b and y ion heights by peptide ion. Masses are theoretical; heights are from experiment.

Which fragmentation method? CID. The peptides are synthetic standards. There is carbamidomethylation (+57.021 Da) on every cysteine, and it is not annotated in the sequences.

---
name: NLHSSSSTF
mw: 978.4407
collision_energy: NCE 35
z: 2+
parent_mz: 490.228
mz: [166.086, 228.134, 267.134, 270.132, 313.648, 354.166, 357.164, 365.193, 376.664, 407.688, 433.206, 441.198, 452.225, 528.230, 539.257, 615.262, 626.289, 713.321, 752.321, 814.369, 865.405]
int: [55, 3, 32, 1, 1, 6, 1, 6, 2, 32, 3, 4, 3, 1, 6, 4, 14, 27, 10, 100, 1]
label: ["y1", "b2", "y2", "b5^2", "b6^2", "y3", "b7^2", "b3", "y7^2", "b8^2", "y8^2", "y4", "b4", "y5", "b5", "y6", "b6", "b7", "y7", "b8", "y8"]

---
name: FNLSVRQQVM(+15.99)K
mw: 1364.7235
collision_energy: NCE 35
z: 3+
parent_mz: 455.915
mz: [147.113, 197.112, 262.119, 294.148, 325.171, 359.206, 375.203, 393.217, 403.221, 423.235, 452.755, 462.235, 487.264, 496.271, 521.275, 536.799, 552.813, 561.303, 609.835, 610.316, 649.334, 717.404, 805.435, 845.463, 904.503, 1072.590]
int: [1, 1, 33, 1, 1, 1, 8, 2, 16, 2, 4, 1, 1, 49, 8, 1, 100, 1, 28, 24, 2, 1, 1, 1, 1, 1]
label: ["y1", "y3^2", "b2", "y2", "y5^2", "b6^2", "b3", "y3", "y6^2", "b7^2", "y7^2", "b4", "b8^2", "y8^2", "y4", "b9^2", "y9^2", "b5", "y10^2", "b10^2", "y5", "b6", "y6", "b7", "y7", "b9"]

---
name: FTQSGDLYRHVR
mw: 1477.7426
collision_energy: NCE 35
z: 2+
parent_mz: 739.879
mz: [249.123, 274.187, 377.182, 411.246, 422.251, 464.214, 479.764, 508.275, 521.235, 534.759, 551.791, 567.347, 603.289, 615.821, 636.262, 652.823, 666.344, 749.346, 843.495, 912.410, 958.522, 1015.543, 1068.511, 1102.575, 1205.570, 1230.634, 1304.638, 1331.682]
int: [2, 4, 2, 30, 100, 3, 6, 6, 2, 2, 9, 4, 10, 9, 14, 9, 11, 1, 50, 2, 2, 2, 22, 2, 10, 1, 41, 1]
label: ["b2", "y2", "b3", "y3", "y6^2", "b4", "y7^2", "y8^2", "b5", "b9^2", "y9^2", "y4", "b10^2", "y10^2", "b6", "b11^2", "y11^2", "b7", "y6", "b8", "y7", "y8", "b9", "y9", "b10", "y10", "b11", "y11"]

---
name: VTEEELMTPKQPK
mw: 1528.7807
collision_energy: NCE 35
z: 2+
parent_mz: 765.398
mz: [244.166, 330.166, 372.224, 415.234, 459.209, 500.319, 536.297, 579.789, 588.251, 597.372, 600.818, 665.340, 692.345, 698.420, 701.335, 715.863, 829.460, 832.376, 933.423, 942.544, 1030.476, 1071.587, 1158.571, 1200.629, 1286.630, 1329.672, 1383.682, 1430.720]
int: [14, 2, 15, 3, 7, 4, 12, 6, 10, 100, 17, 47, 1, 79, 46, 44, 67, 12, 13, 41, 1, 18, 7, 10, 66, 8, 3, 1]
label: ["y2", "b3", "y3", "y7^2", "b4", "y4", "y9^2", "b10^2", "b5", "y5", "y10^2", "y11^2", "b12^2", "y6", "b6", "y12^2", "y7", "b7", "b8", "y8", "b9", "y9", "b10", "y10", "b11", "y11", "b12", "y12"]

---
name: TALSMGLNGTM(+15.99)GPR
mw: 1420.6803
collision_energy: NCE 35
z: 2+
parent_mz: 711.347
mz: [272.172, 286.176, 329.193, 373.208, 431.216, 476.229, 504.249, 525.247, 561.270, 577.276, 634.298, 660.824, 674.354, 748.341, 788.397, 861.425, 918.446, 946.466, 1049.487, 1093.502, 1136.519, 1150.523]
int: [12, 17, 63, 21, 7, 27, 15, 25, 26, 19, 71, 22, 30, 75, 19, 24, 100, 12, 25, 24, 30, 10]
label: ["y2", "b3", "y3", "b4", "y8^2", "y4", "b5", "y10^2", "b6", "y5", "y6", "y13^2", "b7", "y7", "b8", "y8", "y9", "b10", "y10", "b11", "y11", "b12"]

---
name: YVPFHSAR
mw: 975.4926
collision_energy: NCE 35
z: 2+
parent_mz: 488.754
mz: [175.119, 246.156, 263.139, 309.161, 333.188, 357.688, 360.192, 366.179, 401.698, 407.222, 470.247, 507.260, 617.315, 644.319, 714.368, 731.351, 802.388, 813.437]
int: [1, 1, 8, 1, 1, 100, 1, 1, 1, 1, 3, 1, 1, 1, 36, 1, 1, 1]
label: ["y1", "y2", "b2", "y5^2", "y3", "y6^2", "b3", "b6^2", "b7^2", "y7^2", "y4", "b4", "y5", "b5", "y6", "b6", "b7", "y7"]

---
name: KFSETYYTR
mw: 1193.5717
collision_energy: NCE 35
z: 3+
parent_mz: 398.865
mz: [175.119, 182.105, 220.119, 246.626, 276.167, 276.171, 297.150, 301.650, 352.174, 363.203, 378.682, 416.695, 439.230, 460.211, 460.213, 492.245, 510.737, 533.746, 593.293, 602.293, 703.341, 756.356, 832.384, 919.416, 919.420]
int: [3, 1, 17, 2, 18, 18, 12, 20, 6, 6, 31, 1, 100, 12, 12, 9, 2, 2, 32, 13, 1, 11, 1, 1, 1]
label: ["y1", "b3^2", "y3^2", "b4^2", "y2", "b2", "b5^2", "y4^2", "y5^2", "b3", "b6^2", "y6^2", "y3", "y7^2", "b7^2", "b4", "b8^2", "y8^2", "b5", "y4", "y5", "b6", "y6", "y7", "b7"]

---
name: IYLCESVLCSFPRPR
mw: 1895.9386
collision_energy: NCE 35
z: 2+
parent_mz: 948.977
mz: [272.172, 277.155, 390.239, 428.273, 460.232, 516.774, 525.326, 550.269, 566.308, 609.824, 672.394, 674.346, 679.312, 754.361, 759.426, 766.344, 810.903, 813.394, 865.412, 892.435, 919.457, 978.496, 1032.541, 1131.609, 1138.527, 1218.641, 1225.559, 1347.684, 1372.628, 1469.680, 1507.714, 1620.798, 1625.781, 1722.834]
int: [7, 5, 5, 3, 4, 11, 26, 4, 14, 100, 25, 16, 6, 24, 25, 4, 59, 3, 13, 37, 32, 5, 24, 10, 4, 20, 2, 7, 1, 1, 6, 3, 34, 6]
label: ["y2", "b2", "b3", "y3", "y7^2", "y8^2", "y4", "b4", "y9^2", "y10^2", "y5", "y11^2", "b5", "y12^2", "y6", "b6", "y13^2", "b13^2", "b7", "y14^2", "y7", "b8", "y8", "y9", "b9", "y10", "b10", "y11", "b11", "b12", "y12", "y13", "b13", "b14"]

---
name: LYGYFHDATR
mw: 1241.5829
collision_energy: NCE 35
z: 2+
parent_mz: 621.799
mz: [175.119, 276.167, 277.155, 300.148, 334.176, 347.204, 373.683, 391.187, 455.214, 462.231, 483.725, 484.219, 497.239, 534.743, 565.257, 599.290, 644.308, 746.358, 781.367, 896.394, 909.421, 966.443, 967.431, 1068.479, 1129.506]
int: [1, 2, 9, 5, 12, 12, 8, 1, 8, 21, 100, 100, 3, 1, 61, 53, 3, 65, 10, 10, 11, 66, 22, 3, 3]
label: ["y1", "y2", "b2", "y5^2", "b3", "y3", "y6^2", "b6^2", "y7^2", "y4", "y8^2", "b8^2", "b4", "b9^2", "y9^2", "y5", "b5", "y6", "b6", "b7", "y7", "y8", "b8", "b9", "y9"]

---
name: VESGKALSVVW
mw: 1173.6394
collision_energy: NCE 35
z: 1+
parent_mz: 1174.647
mz: [373.172, 403.234, 490.266, 501.267, 572.304, 603.350, 674.387, 685.388, 772.420, 802.482, 859.504, 871.488, 946.536, 970.557, 1075.578]
int: [1, 1, 1, 7, 11, 1, 1, 28, 13, 1, 24, 60, 9, 100, 1]
label: ["b4", "y3", "y4", "b5", "b6", "y5", "y6", "b7", "b8", "y7", "y8", "b9", "y9", "b10", "y10"]

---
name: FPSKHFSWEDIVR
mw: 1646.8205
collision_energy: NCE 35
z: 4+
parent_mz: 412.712
mz: [137.597, 175.119, 194.139, 230.631, 245.128, 251.653, 274.187, 299.161, 332.160, 339.836, 372.695, 382.850, 387.271, 416.211, 439.563, 452.730, 460.255, 491.910, 502.298, 509.251, 526.264, 573.772, 597.314, 631.285, 631.341, 687.828, 737.362, 744.383, 831.415, 1017.494]
int: [1, 7, 5, 1, 1, 6, 67, 2, 1, 4, 2, 45, 14, 1, 1, 2, 1, 1, 19, 6, 1, 8, 1, 100, 100, 4, 1, 1, 1, 1]
label: ["y2^2", "y1", "y3^2", "b4^2", "b2", "y4^2", "y2", "b5^2", "b3", "b8^3", "b6^2", "b9^3", "y3", "b7^2", "y10^3", "y7^2", "b4", "b12^3", "y4", "b8^2", "y8^2", "b9^2", "b5", "b10^2", "y5", "b11^2", "b12^2", "b6", "b7", "b8"]

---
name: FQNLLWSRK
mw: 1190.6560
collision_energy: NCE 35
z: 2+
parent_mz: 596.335
mz: [276.134, 288.666, 303.214, 345.208, 390.177, 390.246, 401.750, 458.772, 503.261, 522.801, 523.283, 576.325, 616.345, 689.409, 802.425, 802.493, 889.457, 916.536, 1044.595, 1045.558]
int: [46, 1, 6, 1, 55, 55, 1, 23, 22, 21, 21, 100, 10, 93, 39, 39, 1, 98, 2, 13]
label: ["b2", "y4^2", "y2", "y5^2", "b3", "y3", "y6^2", "y7^2", "b4", "y8^2", "b8^2", "y4", "b5", "y5", "b6", "y6", "b7", "y7", "y8", "b8"]

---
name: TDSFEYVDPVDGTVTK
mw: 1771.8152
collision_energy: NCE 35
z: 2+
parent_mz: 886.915
mz: [248.160, 304.114, 347.229, 408.727, 448.277, 451.182, 466.240, 505.298, 515.774, 580.225, 597.306, 620.325, 661.827, 719.393, 735.362, 743.288, 816.446, 836.391, 842.357, 931.473, 957.384, 1030.542, 1054.436, 1153.505, 1193.605, 1268.532, 1322.647, 1325.553, 1426.601, 1469.716, 1525.669, 1556.748, 1626.717]
int: [1, 1, 2, 1, 1, 1, 1, 7, 1, 9, 1, 10, 1, 2, 2, 16, 58, 1, 32, 100, 25, 51, 1, 6, 46, 4, 13, 1, 2, 2, 3, 1, 2]
label: ["y2", "b3", "y3", "y8^2", "y4", "b4", "y9^2", "y5", "y10^2", "b5", "y11^2", "y6", "y12^2", "y7", "y13^2", "b6", "y8", "y15^2", "b7", "y9", "b8", "y10", "b9", "b10", "y11", "b11", "y12", "b12", "b13", "y13", "b14", "y14", "b15"]

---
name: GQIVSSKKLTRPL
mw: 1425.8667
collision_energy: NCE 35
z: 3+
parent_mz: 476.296
mz: [186.087, 193.132, 229.155, 299.171, 300.197, 350.703, 364.245, 385.256, 398.240, 414.751, 428.292, 471.808, 485.272, 486.303, 515.324, 521.816, 564.859, 572.304, 599.388, 621.401, 648.393, 685.430, 700.399, 727.482, 828.494, 855.577, 942.609, 1029.641]
int: [18, 1, 1, 7, 2, 1, 3, 1, 2, 7, 1, 1, 1, 6, 19, 1, 58, 1, 9, 100, 1, 1, 1, 3, 1, 1, 1, 1]
label: ["b2", "y3^2", "y2", "b3", "y5^2", "b7^2", "y6^2", "y3", "b4", "b8^2", "y7^2", "y8^2", "b5", "y4", "y9^2", "b10^2", "y10^2", "b6", "y5", "y11^2", "b12^2", "y12^2", "b7", "y6", "b8", "y7", "y8", "y9"]